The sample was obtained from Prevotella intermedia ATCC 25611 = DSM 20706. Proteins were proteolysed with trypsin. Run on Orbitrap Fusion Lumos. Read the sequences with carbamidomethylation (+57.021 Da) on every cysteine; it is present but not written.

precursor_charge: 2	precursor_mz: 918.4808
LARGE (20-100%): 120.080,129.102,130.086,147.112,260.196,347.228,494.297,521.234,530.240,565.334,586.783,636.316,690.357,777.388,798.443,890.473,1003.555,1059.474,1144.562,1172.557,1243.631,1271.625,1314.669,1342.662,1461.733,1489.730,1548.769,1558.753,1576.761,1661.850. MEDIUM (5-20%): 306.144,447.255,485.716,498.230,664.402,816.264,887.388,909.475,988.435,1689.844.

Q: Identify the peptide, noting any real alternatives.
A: (pyro)-QETRPYETAIVAFSLK (very strong)

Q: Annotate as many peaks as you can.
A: 147.112 = y1+; 260.196 = y2+; 347.228 = y3+; 494.297 = y4+; 565.334 = y5+; 664.402 = y6+; 798.443 = y14++; 498.230 = b4+; 887.388 = b7+; 988.435 = b8+; 1059.474 = b9+; 530.240 = b9++; 1172.557 = b10+; 586.783 = b10++; 1271.625 = b11+; 636.316 = b11++; 1342.662 = b12+; 1489.730 = b13+; 1576.761 = b14+; 1689.844 = b15+; 129.102 = y1-H2O+; 130.086 = y1-NH3+; 485.716 = b8-H2O++; 521.234 = b9-H2O++; 1558.753 = b14-H2O+; 1144.562 = a10+; 1243.631 = a11+; 1314.669 = a12+; 1461.733 = a13+; 1548.769 = a14+; 1661.850 = a15+; 909.475 = precursor-H2O++; 306.144 = internal-AFS; 120.080 = immonium F

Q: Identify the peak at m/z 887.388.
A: The peak at m/z 887.388 is the ion b7+, which here means the first 7 residues (QETRPYE), charge 1+.

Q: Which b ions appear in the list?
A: b4, b7, b8, b9, b10, b11, b12, b13, b14 and b15.